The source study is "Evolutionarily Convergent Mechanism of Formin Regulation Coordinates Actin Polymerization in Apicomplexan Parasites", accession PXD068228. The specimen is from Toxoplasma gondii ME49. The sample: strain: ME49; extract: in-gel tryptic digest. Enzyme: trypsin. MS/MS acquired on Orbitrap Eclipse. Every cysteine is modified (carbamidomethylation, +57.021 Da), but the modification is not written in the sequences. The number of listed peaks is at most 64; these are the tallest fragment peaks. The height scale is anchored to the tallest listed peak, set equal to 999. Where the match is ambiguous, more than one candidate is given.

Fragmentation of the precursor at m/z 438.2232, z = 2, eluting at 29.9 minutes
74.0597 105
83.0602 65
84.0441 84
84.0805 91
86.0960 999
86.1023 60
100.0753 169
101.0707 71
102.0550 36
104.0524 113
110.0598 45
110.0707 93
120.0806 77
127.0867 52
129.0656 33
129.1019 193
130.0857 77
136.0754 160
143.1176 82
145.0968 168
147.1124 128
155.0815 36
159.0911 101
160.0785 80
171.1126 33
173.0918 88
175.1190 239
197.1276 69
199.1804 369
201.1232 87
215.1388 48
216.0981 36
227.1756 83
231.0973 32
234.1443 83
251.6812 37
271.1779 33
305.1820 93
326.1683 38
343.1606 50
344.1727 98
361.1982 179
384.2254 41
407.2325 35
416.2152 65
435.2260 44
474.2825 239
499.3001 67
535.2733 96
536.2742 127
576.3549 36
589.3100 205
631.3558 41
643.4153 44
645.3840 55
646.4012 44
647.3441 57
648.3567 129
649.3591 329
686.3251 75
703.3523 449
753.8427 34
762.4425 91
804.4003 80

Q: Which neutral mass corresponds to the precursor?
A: Neutral mass: 874.432 Da; formula: (m/z − 1.00728) × 2.

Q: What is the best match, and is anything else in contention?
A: ATNDLWR
Conf.: 99%
Not ruled out: none found

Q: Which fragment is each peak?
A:
imm T	74.0597
imm L/I	86.0960
a2	145.0968
b2-H2O	155.0815
imm W	159.0911
b2	173.0918
y1	175.1190
internal TN	216.0981
internal NDL	343.1606
y2-NH3	344.1727
y2	361.1982
y3	474.2825
y4	589.3100
y5-NH3	686.3251
y5	703.3523
y6	804.4003

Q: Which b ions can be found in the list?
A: b2.

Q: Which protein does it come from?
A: Kelch repeat-containing protein (TGME49_229000, A0A125YP46), residues 354 to 360.